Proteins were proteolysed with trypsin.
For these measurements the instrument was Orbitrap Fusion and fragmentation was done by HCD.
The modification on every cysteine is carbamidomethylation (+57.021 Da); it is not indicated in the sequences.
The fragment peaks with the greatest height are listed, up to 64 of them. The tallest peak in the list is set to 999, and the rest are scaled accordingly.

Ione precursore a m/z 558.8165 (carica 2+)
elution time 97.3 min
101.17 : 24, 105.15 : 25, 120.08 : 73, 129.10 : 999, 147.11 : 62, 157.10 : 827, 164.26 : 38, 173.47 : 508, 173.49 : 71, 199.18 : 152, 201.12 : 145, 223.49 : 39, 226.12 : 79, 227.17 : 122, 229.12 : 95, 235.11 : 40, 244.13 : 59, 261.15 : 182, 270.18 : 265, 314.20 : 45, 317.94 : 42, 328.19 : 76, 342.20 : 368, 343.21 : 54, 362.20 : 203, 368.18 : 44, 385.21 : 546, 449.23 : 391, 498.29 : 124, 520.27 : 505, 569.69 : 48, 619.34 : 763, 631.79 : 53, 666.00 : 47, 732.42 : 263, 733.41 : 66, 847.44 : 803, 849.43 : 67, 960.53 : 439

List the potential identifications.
{"(+43.01)-LLDIVASTNK": 0.90}

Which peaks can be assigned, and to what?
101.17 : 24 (?), 105.15 : 25 (?), 120.08 : 73 (?), 129.10 : 999 (a1), 147.11 : 62 (y1), 157.10 : 827 (b1), 164.26 : 38 (?), 173.47 : 508 (?), 173.49 : 71 (?), 199.18 : 152 (?), 201.12 : 145 (int. LD-28), 223.49 : 39 (?), 226.12 : 79 (?), 227.17 : 122 (?), 229.12 : 95 (int. LD), 235.11 : 40 (?), 244.13 : 59 (y2-17), 261.15 : 182 (y2), 270.18 : 265 (b2), 314.20 : 45 (?), 317.94 : 42 (?), 328.19 : 76 (int. DIV), 342.20 : 368 (int. LDI), 343.21 : 54 (?), 362.20 : 203 (y3), 368.18 : 44 (?), 385.21 : 546 (b3), 449.23 : 391 (y4), 498.29 : 124 (b4), 520.27 : 505 (y5), 569.69 : 48 (?), 619.34 : 763 (y6), 631.79 : 53 (?), 666.00 : 47 (?), 732.42 : 263 (y7), 733.41 : 66 (?), 847.44 : 803 (y8), 849.43 : 67 (?), 960.53 : 439 (y9)

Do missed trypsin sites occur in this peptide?
No missed cleavages.

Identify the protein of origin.
Beta-hexosaminidase (ROHU_005274, A0A498N2V4), residues 478 to 487 (not unique: other genes encoding it, 2).